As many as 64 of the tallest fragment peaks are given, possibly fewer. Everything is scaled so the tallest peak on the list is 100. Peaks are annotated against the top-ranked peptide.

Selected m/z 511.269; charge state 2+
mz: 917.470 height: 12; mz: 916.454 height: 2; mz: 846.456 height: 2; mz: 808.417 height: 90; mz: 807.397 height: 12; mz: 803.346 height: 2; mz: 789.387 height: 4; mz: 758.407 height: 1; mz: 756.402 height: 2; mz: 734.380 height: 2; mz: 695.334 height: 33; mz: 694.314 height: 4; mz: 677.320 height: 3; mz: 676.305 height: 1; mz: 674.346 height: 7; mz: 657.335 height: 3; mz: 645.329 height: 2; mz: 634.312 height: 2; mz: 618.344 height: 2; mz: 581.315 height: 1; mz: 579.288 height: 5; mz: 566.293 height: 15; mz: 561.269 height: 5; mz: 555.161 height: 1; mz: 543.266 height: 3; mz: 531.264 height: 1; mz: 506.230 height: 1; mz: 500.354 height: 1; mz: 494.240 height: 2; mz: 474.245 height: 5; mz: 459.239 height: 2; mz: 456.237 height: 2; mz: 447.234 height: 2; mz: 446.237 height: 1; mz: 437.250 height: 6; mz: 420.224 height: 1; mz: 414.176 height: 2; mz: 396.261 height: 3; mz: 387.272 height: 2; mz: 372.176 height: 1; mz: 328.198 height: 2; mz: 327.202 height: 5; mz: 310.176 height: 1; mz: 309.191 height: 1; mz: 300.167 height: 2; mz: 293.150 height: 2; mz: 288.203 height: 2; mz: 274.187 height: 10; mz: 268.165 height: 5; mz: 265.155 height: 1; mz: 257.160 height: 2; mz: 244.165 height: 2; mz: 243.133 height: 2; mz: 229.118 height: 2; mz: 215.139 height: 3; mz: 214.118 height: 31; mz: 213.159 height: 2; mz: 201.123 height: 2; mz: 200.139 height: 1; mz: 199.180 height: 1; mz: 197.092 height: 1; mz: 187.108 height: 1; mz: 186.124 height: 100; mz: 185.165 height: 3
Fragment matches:
y2+	274.187
y3+	437.250
y4+	566.293
y5+	695.334
y6+	808.417
b2+	214.118
b3+	327.202
y2-NH3+	257.160
y3-NH3+	420.224
y5-H2O+	677.320
b2-NH3+	197.092
b3-H2O+	309.191
b3-NH3+	310.176
a2+	186.124
internal VL-CO	185.165
internal VL	213.159
internal LE-CO	215.139
internal LE	243.133
internal LEE	372.176
Top hit: NVLEEYVR (prob. 99%)
Formula: C45H72N12O15 | Calculated mass: 1020.5240 Da | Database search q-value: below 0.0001 | Measured neutral mass: 1020.523 Da

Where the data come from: The biological source of the sample is Thermochaetoides thermophila. Purified complex I reduced with TCEP, alkylated with IAA, digested on S-Trap, C18 desalted; nanoLC on 50 cm C18 column, 45 min gradient, Orbitrap Fusion Lumos data-dependent HCD. Sample details: material: purified mitochondrial complex I. Cleaved with trypsin. The measurements used Orbitrap Fusion Lumos as the mass spectrometer and HCD for fragmentation.